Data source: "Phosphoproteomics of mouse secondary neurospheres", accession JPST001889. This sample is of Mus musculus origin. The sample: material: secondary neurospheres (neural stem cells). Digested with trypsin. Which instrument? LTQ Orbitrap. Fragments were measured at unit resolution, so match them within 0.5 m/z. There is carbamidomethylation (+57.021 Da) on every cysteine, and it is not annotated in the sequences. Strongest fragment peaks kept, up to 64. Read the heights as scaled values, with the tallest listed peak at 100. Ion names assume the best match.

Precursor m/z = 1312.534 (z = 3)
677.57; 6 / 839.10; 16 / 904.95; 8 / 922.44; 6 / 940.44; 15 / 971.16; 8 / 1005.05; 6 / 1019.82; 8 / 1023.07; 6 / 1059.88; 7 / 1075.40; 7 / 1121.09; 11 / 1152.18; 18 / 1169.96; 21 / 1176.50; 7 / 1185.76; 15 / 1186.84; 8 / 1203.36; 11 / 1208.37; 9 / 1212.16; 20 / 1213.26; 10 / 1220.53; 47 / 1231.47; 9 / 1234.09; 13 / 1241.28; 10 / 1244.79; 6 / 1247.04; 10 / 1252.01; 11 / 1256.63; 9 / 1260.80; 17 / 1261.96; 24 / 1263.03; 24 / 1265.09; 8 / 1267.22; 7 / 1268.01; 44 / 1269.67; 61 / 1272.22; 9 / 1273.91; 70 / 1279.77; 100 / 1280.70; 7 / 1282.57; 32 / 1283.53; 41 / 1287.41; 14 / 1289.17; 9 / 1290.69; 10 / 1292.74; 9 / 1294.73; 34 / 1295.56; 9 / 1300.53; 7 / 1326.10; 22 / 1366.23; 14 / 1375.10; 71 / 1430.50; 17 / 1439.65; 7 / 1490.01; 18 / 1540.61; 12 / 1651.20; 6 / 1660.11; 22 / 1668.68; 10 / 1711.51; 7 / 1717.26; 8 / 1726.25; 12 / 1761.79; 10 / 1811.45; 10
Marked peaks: 1231.47 y10, 904.95 y15^2, 1019.82 y17^2 +TE, 1169.96 y20^2 +NGE, 1375.10 y24^2, 1439.65 y25^2 +E, 1490.01 y26^2 +T, 1540.61 y27^2 +T, 1668.68 y29^2 +QQ, 1726.25 y30^2 +D, 1761.79 y31^2 +A, 1811.45 y32^2 +V, 1300.53 b12, 971.16 y17-H3PO4^2, 1075.40 y18-H2O^2, 1121.09 y20-H3PO4^2, 1326.10 y24-H3PO4^2, 1366.23 y24-H2O^2, 1717.26 y30-H2O^2, 1282.57 b12-H2O, 1283.53 b12-NH3, 1176.50 b22-H2O^2, 1220.53 b23-H3PO4^2, 940.44 b9-NH3 or b18-H2O^2, 1185.76 b22^2 or y21-H3PO4^2, 1279.77 precursor-H3PO4^3
ID: QADVADQQTTELPAENGETENQS[Phospho]PASEEEKEAKS[Phospho]D
Match confidence: 0.35
Next best: QADVADQQTTELPAENGETENQS[Phospho]PAS[Phospho]EEEKEAKSD - 0.25; QADVADQQTTELPAENGET[Phospho]ENQS[Phospho]PASEEEKEAKSD - 0.10; QADVADQQTTELPAENGET[Phospho]ENQSPASEEEKEAKS[Phospho]D - 0.05
The site of the modification is ambiguous.
Observed mass: 3934.580 Da